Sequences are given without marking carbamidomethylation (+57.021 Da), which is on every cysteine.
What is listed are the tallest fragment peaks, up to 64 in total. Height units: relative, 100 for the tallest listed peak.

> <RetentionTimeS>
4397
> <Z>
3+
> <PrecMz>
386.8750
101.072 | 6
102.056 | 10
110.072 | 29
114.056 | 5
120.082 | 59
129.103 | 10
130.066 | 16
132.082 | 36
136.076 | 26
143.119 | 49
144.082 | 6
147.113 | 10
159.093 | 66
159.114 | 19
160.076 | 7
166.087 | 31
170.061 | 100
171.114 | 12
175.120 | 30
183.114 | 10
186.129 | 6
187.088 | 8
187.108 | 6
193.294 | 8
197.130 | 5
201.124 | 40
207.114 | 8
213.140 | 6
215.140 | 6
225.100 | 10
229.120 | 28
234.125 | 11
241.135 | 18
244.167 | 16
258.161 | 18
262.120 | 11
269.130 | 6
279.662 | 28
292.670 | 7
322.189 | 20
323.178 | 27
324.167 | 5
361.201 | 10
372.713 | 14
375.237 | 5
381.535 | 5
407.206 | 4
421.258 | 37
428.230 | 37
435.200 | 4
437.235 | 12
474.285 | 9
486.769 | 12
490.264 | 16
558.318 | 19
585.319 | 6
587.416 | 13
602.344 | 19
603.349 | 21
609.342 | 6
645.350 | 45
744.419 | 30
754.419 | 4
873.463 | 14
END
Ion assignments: 110.072 Imm-H; 120.082 Imm-F; 159.093 Imm-W; 159.114 int(VS-CO); 175.120 y1+; 187.108 int(VS); 201.124 int(VQ(+0.98)-CO); 225.100 int(SH); 229.120 int(VQ(+0.98)); 258.161 a2+; 279.662 y4++; 322.189 y2+; 323.178 y5++; 324.167 int(VSH); 372.713 y6++; 421.258 y3+; 428.230 y7-H2O++; 437.235 y7++; 486.769 y8++; 558.318 y4+; 645.350 y5+; 744.419 y6+; 873.463 y7+
Peptide call: WVQ(+0.98)VSHVFR
Match confidence: 0.99
Other candidates: none
Mods: deamidation on Q3; Monoisotopic mass: 1157.5982 Da; Precursor mass error: +4.3 ppm; Matched intensity: 52%; Backbone bonds with an ion: 8 of 8; Protein match: F-box only protein 50 (NCCRP1, Q6ZVX7); Measured neutral mass: 1157.603 Da

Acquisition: In terms of species, the sample is from Homo sapiens. Recorded for this sample: material: saliva; clinical group: healthy. Proteolysis: trypsin. Tandem mass spectra were obtained by HCD.